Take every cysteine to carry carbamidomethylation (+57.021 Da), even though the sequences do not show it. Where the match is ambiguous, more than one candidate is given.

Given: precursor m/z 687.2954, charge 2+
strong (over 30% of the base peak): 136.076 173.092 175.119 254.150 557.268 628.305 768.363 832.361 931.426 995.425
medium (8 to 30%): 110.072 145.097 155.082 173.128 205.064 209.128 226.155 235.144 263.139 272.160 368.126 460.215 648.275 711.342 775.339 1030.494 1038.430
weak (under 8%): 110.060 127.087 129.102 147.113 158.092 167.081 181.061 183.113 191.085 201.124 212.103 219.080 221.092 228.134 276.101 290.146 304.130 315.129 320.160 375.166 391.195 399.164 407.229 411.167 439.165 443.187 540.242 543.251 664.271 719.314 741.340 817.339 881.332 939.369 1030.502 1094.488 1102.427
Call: ATVYGM(+15.99)AP(+15.99)CTDR
Posterior probability: 0.45
Precursor neutral mass: 1372.576 Da
Assigned peaks:
mz,ion
136.076,imm Y
145.097,a2
155.082,b2-H2O
158.092,y1-NH3
173.092,b2
175.119,y1
254.150,b3-H2O
272.160,b3
276.101,internal GM(+15.99)A
290.146,y2
320.160,internal VYG
368.126,internal YGM(+15.99)
391.195,y3
439.165,internal YGM(+15.99)A
664.271,y5
939.369,y8
1038.430,y9-CH4SO
1102.427,y9

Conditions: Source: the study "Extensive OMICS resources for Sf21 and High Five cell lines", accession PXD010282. Species in the dataset: Spodoptera frugiperda and Trichoplusia ni. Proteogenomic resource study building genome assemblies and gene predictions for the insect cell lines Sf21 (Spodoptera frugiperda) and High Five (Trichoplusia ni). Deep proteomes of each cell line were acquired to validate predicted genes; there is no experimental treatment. The sample: strain: Sf21; material: cells; extract: tryptic peptides, high pH reversed-phase prefractionated; method: MaxQuant Andromeda peak list, HCD FTMS. Proteins were digested with trypsin. Peaks come from MaxQuant's processed lists, in which most multiply charged fragments are given as 1+.